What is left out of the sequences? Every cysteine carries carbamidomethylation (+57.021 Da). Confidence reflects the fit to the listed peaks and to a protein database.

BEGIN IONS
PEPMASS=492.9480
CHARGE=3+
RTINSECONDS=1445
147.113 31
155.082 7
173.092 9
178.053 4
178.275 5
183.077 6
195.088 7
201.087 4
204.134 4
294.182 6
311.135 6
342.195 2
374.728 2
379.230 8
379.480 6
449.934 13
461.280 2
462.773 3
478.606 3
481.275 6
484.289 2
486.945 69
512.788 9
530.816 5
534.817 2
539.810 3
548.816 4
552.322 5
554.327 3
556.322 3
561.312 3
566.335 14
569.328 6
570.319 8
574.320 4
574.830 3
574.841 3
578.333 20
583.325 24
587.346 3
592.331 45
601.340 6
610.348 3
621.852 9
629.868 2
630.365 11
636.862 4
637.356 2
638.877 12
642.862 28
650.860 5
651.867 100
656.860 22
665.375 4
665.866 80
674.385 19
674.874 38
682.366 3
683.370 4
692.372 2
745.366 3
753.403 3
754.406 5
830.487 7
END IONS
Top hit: EAQARVLRATSFK
Match probability: 0.99
PTMs: none; Chemical formula: C64H109N21O19; Calculated mass: 1475.8209 Da; Precursor mass error: +0.9 ppm; Intensity explained: 50%; Bonds covered: 7 of 12; From protein: Protein Shroom2 (SHROOM2, Q13796); Neutral mass: 1475.822 Da; Residues the ladder does not order: Q3-R5, V6-R8, A9-T10
Fragment annotation: {"147.113": "y1", "294.182": "y2", "461.280": "y8^2", "638.877": "y11^2", "449.934": "y12^3", "201.087": "b2", "462.773": "b8^2", "548.816": "b10^2", "592.331": "b11^2", "665.866": "b12^2", "692.372": "y6-NH3", "530.816": "y9-NH3^2", "566.335": "y10-NH3^2", "629.868": "y11-H2O^2", "630.365": "y11-NH3^2", "183.077": "b2-H2O", "311.135": "b3-H2O", "539.810": "b10-H2O^2", "583.325": "b11-H2O^2", "656.860": "b12-H2O^2", "173.092": "a2", "486.945": "prec-H2O^3"}

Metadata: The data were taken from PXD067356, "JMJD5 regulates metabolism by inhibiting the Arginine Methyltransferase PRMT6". Organisms in this study: Homo sapiens and Mus musculus. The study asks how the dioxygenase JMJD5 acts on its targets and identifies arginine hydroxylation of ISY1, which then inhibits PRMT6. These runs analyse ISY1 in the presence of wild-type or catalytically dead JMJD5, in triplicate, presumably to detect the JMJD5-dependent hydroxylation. Sample details: genotype: JMJD5 catalytically dead mutant. Protein cleavage by trypsin. Instrument used: Orbitrap Fusion Lumos. Fragmentation used: HCD.